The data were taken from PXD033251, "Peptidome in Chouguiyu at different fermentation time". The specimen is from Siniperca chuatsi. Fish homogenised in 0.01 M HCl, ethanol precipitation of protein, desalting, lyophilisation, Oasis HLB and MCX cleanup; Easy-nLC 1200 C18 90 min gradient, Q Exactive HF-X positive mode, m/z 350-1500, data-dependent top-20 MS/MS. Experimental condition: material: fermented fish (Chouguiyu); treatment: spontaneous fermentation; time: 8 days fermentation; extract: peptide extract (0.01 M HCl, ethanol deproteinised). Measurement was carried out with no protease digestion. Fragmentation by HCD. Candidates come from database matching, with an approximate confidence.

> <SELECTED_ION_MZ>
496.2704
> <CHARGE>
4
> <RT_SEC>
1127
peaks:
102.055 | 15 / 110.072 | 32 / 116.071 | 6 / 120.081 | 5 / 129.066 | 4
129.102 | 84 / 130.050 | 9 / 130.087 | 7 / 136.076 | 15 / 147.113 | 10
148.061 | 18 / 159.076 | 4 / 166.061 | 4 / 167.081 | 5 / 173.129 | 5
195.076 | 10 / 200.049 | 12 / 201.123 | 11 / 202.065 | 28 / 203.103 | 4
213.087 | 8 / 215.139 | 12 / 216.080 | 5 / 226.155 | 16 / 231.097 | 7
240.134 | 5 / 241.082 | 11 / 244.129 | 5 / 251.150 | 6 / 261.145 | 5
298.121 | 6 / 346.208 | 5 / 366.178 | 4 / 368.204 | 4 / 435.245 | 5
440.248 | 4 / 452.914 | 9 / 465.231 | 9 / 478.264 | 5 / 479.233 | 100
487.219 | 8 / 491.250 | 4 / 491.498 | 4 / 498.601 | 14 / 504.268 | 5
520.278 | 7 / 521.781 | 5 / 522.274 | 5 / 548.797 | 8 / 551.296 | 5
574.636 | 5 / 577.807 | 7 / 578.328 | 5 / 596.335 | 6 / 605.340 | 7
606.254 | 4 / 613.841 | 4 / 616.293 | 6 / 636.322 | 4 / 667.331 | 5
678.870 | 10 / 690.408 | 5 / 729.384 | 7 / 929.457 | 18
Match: TEKEQIVPKPEEEVAQK
Chance of being right: 90%
Other candidates: -
Elemental formula: C86H144N22O31
Explained intensity: 29%
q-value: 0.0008
Protein match: Large ribosomal subunit protein uL22 (Q2KL13)
Position in protein: 104-120
Fragment ions:
m/z 129.102: y1-H2O
m/z 929.457: y8
m/z 102.055: E immonium
m/z 147.113: y1
m/z 465.231: y8 2+
m/z 213.087: b2-H2O
m/z 130.087: y1-NH3
m/z 577.807: y10 2+
m/z 231.097: b2
m/z 729.384: b6
m/z 520.278: y9-H2O 2+
m/z 616.293: b5
m/z 346.208: y3
m/z 203.103: a2